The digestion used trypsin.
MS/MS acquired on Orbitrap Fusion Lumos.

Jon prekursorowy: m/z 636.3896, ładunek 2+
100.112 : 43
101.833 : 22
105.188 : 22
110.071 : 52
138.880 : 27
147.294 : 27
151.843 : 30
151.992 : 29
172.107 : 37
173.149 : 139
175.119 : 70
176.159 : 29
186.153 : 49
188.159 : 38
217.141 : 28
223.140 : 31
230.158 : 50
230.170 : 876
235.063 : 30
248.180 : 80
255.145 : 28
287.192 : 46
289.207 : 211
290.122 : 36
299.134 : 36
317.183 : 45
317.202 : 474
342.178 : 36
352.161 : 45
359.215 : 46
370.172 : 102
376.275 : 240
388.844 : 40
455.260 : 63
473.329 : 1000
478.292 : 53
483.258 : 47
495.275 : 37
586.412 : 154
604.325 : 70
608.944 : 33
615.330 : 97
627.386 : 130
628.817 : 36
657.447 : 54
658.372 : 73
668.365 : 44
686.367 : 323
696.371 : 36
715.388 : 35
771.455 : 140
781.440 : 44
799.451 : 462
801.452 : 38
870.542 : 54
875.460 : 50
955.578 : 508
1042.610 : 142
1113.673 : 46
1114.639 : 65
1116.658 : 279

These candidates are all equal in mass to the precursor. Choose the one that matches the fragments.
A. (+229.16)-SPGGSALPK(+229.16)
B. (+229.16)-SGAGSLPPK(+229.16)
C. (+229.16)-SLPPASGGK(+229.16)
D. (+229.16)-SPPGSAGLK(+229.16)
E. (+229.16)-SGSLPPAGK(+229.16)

The answer is (+229.16)-SPGGSALPK(+229.16), option A. Matches among the b and y ions: 10 for A, 6 for B, 4 for C, 4 for D and 4 for E.

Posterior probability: 98%
Matched peaks: y1+ = 376.28, y2+ = 473.33, y3+ = 586.41, y4+ = 657.45, y8+ = 955.58, y8++ = 478.29, b1+ = 317.20, b5+ = 615.33, b6+ = 686.37, b7+ = 799.45, b7-H2O+ = 781.44, a1+ = 289.21, a6+ = 658.37, a7+ = 771.46, parent-H2O++ = 627.39, internal PGGS = 299.13, internal PGGSA = 370.17, internal PGGSAL = 483.26, whole tag = 230.17